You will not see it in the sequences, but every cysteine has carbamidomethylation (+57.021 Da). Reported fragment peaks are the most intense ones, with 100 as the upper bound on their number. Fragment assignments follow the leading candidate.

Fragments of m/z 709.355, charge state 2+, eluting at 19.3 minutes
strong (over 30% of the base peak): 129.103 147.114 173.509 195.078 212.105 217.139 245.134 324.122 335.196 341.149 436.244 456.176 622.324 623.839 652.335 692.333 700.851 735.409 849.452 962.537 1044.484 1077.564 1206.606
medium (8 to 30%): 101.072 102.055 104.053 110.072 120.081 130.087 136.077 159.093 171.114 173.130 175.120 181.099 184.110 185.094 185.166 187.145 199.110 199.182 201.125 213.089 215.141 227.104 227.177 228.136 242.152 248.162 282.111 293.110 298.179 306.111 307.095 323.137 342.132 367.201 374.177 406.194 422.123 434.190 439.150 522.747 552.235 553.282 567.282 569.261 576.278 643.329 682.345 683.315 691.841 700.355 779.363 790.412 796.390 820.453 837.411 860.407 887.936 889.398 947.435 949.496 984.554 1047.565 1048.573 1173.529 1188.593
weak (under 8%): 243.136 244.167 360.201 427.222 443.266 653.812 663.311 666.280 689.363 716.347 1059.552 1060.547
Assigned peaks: 102.055 E immonium, 129.103 y1-18, 130.087 y1-17, 147.114 y1, 159.093 W immonium, 184.110 a2, 195.078 b2-17, 199.110 internal PE-28, 212.105 b2, 227.104 internal PE, 228.136 internal LN, 248.162 y2, 323.137 b3-18, 324.122 b3-17, 335.196 y3, 341.149 b3, 342.132 internal PED, 436.244 y4, 439.150 b4-17, 456.176 b4, 552.235 b5-17, 569.261 b5, 622.324 y5, 643.329 y11-18(2+), 652.335 y11(2+), 666.280 b6-17, 682.345 internal PEDLNI, 700.355 p-18(2+), 735.409 y6, 779.363 b7-17, 796.390 b7, 849.452 y7, 962.537 y8, 1059.552 y9-18, 1060.547 y9-17, 1077.564 y9, 1188.593 y10-18, 1206.606 y10
Call: NPEDLNIWTSTK 0.99
Elemental formula: C62H96N16O22 | Monoisotopic mass: 1416.6885 Da | Intensity explained: 52% | From protein: Ceramide-binding protein SVF1 (SVF1, Q05515) | Species: Saccharomyces cerevisiae | Observed mass: 1416.695 Da | Residues whose order the peaks leave open: none

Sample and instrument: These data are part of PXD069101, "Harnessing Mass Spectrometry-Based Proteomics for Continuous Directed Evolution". The sample analysed here came from Saccharomyces cerevisiae. Sample conditions: method: nano C18 LC, Orbitrap Fusion DDA, label-free. Proteins were subjected to digestion with trypsin. Dissociation method: HCD.